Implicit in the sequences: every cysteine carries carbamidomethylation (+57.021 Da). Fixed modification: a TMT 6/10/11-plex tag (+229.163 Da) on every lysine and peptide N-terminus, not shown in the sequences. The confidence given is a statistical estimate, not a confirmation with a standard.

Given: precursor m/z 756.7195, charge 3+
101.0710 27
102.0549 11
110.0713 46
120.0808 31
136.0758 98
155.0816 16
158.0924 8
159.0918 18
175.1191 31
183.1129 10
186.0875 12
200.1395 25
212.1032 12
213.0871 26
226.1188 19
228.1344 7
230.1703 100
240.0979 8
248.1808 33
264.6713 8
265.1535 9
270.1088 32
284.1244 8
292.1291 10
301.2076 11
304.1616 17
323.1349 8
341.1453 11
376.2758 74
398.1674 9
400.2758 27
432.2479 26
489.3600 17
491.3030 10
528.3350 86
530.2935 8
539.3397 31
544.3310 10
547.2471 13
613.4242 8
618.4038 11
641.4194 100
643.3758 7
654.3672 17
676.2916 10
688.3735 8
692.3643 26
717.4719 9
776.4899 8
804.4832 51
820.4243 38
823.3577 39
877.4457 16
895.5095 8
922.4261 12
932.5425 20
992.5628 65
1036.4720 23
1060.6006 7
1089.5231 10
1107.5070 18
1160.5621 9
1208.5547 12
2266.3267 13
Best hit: AVQLYQQTANVFENEER, probability 99%
Share of listed intensity explained: 55% | Observed mass: 2267.137 Da | Order taken from the database: N14-E15
Fragment ions:
- 101.0710: immonium Q
- 102.0549: immonium E
- 120.0808: immonium F
- 136.0758: immonium Y
- 158.0924: y1-NH3
- 175.1191: y1
- 186.0875: int. AN
- 200.1395: int. VQ-CO
- 228.1344: int. VQ
- 230.1703: cleaved tag
- 292.1291: int. YQ
- 301.2076: b1
- 304.1616: y2
- 400.2758: b2
- 528.3350: b3
- 547.2471: y4
- 613.4242: a4
- 641.4194: b4
- 676.2916: y5
- 776.4899: a5
- 804.4832: b5
- 823.3577: y6
- 922.4261: y7
- 932.5425: b6
- 1036.4720: y8
- 1060.6006: b7
- 1107.5070: y9
- 1208.5547: y10

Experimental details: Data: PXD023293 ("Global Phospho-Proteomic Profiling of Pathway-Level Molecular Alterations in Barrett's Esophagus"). Sample origin: Homo sapiens. The sample: material: esophageal biopsy; multiplexed: Barrett's esophagus, paired adjacent normal and non-Barrett's control biopsies. Proteolysis was carried out with trypsin. Source instrument: Q Exactive HF-X. Note that fragments of known charge are reported as if singly charged.